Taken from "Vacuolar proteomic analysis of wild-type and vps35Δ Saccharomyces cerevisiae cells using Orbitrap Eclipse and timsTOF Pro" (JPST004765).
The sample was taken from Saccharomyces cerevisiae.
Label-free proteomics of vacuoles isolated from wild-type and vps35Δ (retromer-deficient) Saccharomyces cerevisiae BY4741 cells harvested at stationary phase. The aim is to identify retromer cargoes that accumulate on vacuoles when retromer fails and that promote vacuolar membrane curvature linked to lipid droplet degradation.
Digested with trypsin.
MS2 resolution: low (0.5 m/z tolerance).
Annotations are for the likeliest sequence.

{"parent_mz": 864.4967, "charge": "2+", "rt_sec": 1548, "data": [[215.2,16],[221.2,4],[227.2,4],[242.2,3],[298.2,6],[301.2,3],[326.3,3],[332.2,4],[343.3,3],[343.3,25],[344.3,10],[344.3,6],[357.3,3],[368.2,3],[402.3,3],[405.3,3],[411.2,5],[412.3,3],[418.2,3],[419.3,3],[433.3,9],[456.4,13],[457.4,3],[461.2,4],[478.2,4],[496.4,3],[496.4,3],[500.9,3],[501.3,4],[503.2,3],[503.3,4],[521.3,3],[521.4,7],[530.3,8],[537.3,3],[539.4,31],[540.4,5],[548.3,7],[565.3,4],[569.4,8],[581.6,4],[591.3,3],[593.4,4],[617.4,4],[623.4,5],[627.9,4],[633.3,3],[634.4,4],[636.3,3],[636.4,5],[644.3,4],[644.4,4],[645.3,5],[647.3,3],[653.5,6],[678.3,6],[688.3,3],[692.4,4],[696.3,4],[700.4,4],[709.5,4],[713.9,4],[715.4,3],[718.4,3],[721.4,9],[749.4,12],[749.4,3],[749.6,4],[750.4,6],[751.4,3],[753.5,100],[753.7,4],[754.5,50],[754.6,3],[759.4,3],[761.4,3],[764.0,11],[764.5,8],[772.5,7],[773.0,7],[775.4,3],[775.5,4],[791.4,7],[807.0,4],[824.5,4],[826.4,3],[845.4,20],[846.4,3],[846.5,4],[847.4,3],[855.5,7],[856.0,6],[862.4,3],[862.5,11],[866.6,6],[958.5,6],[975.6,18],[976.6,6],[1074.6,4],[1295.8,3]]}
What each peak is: {"215.2": "y2", "343.3": "y3", "456.4": "y4", "569.4": "y5", "753.5": "y7", "866.6": "y8", "1295.8": "y12", "332.2": "b3", "433.3": "b4", "548.3": "b5", "749.4": "b7", "862.5": "b8", "975.6": "b9", "326.3": "y3-NH3", "530.3": "b5-H2O", "644.3": "b6-H2O", "645.3": "b6-NH3", "845.4": "b8-NH3", "958.5": "b9-NH3", "405.3": "a4", "634.4": "a6", "721.4": "a7", "457.4": "y4+i", "846.4": "b8-NH3+i", "976.6": "b9+i"}
Candidates:
1. AIFTDNSLLPSLIKPV - 0.99
Calculated monoisotopic mass: 1726.9869 Da | Mass error: -4.7 ppm | Matched intensity: 44% | Cleavages seen: 10 of 15 | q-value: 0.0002 | Neutral mass: 1726.979 Da